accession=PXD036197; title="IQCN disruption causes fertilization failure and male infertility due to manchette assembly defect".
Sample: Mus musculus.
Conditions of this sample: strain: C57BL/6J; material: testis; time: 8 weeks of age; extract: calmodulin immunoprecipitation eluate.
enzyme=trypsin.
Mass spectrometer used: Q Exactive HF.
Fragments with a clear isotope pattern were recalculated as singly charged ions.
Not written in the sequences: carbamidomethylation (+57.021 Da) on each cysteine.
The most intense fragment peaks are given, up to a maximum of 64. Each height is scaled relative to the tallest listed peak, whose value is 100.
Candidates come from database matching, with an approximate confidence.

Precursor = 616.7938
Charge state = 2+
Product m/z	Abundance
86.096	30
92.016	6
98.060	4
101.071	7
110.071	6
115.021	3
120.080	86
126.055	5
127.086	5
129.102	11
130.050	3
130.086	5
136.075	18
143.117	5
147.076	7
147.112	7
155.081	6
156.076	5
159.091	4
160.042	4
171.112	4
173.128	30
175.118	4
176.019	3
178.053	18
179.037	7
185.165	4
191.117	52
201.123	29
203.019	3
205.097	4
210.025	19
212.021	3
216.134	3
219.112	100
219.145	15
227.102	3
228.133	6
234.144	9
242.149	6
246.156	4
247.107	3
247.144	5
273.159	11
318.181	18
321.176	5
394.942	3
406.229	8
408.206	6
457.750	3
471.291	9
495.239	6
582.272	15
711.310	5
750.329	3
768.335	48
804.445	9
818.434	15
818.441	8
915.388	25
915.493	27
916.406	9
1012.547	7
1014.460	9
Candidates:
  FAVFGESSSSSK, probability 0.99
Modifications: none
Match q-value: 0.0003
Source protein: Tubulin polymerization-promoting protein family member 2 (Tppp2, Q0P5Y3)
Protein positions: 12-23
Species: Mus musculus
Measured neutral mass: 1231.573 Da
Residues the ladder does not order: F1-A2
Peak identities: immonium F (120.080); y1-H2O (129.102); y1-NH3 (130.086); AV-CO internal (143.117); y1 (147.112); AV internal (171.112); a2 (191.117); FG internal (205.097); y2-H2O (216.134); b2 (219.112); y2 (234.144); VF internal (247.144); b3 (318.181); y3 (321.176); y4 (408.206); y5 (495.239); y6 (582.272); y7 (711.310); y8-H2O (750.329); y8 (768.335); y10 (1014.460)